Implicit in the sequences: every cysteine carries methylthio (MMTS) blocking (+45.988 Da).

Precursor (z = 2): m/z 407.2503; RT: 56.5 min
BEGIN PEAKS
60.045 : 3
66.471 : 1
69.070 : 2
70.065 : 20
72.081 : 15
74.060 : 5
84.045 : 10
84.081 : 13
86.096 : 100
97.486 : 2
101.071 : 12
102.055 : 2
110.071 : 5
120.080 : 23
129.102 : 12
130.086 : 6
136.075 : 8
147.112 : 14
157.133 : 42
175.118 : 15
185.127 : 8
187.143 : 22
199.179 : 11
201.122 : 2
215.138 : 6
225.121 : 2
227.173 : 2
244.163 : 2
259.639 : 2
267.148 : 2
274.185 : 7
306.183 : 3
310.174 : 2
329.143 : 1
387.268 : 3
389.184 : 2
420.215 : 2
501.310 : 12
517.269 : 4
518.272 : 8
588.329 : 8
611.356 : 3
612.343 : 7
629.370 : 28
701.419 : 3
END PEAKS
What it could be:
  AIQNLVR	firm, 99%
Modifications: none
Chemical formula: C35H64N12O10
Error: -1.0 ppm
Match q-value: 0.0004
Organism: Saccharomyces cerevisiae
Neutral mass: 812.486 Da
Interpreted peaks:
BEGIN PEAKS
60.045 : 3 "n/a"
66.471 : 1 "n/a"
69.070 : 2 "n/a"
70.065 : 20 "n/a"
72.081 : 15 "imm(V)"
74.060 : 5 "n/a"
84.045 : 10 "imm(Q-NH3)"
84.081 : 13 "n/a"
86.096 : 100 "imm(L/I)"
97.486 : 2 "n/a"
101.071 : 12 "imm(Q)"
102.055 : 2 "n/a"
110.071 : 5 "n/a"
120.080 : 23 "n/a"
129.102 : 12 "n/a"
130.086 : 6 "n/a"
136.075 : 8 "n/a"
147.112 : 14 "n/a"
157.133 : 42 "a2"
175.118 : 15 "y1"
185.127 : 8 "b2"
187.143 : 22 "n/a"
199.179 : 11 "n/a"
201.122 : 2 "n/a"
215.138 : 6 "n/a"
225.121 : 2 "n/a"
227.173 : 2 "n/a"
244.163 : 2 "n/a"
259.639 : 2 "n/a"
267.148 : 2 "n/a"
274.185 : 7 "y2"
306.183 : 3 "n/a"
310.174 : 2 "n/a"
329.143 : 1 "n/a"
387.268 : 3 "y3"
389.184 : 2 "n/a"
420.215 : 2 "n/a"
501.310 : 12 "y4"
517.269 : 4 "n/a"
518.272 : 8 "n/a"
588.329 : 8 "n/a"
611.356 : 3 "n/a"
612.343 : 7 "y5-NH3"
629.370 : 28 "y5"
701.419 : 3 "n/a"
END PEAKS

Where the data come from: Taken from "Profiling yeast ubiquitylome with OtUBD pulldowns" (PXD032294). Species: Saccharomyces cerevisiae. The study tests an affinity resin built from a high-affinity ubiquitin-binding domain (OtUBD) for enriching ubiquitylated proteins from budding yeast lysates. One experiment compares OtUBD resin with a control resin under native and denaturing lysis. A second compares OtUBD-enriched ubiquitylomes of wild-type yeast with E3 ligase deletion strains (bre1Δ, pib1Δ) by label-free quantitation. Experimental condition: material: whole cell lysate, affinity pulldown eluate; medium: YPD; time: mid-exponential phase. Proteins were digested with trypsin. The spectra were recorded on Q Exactive.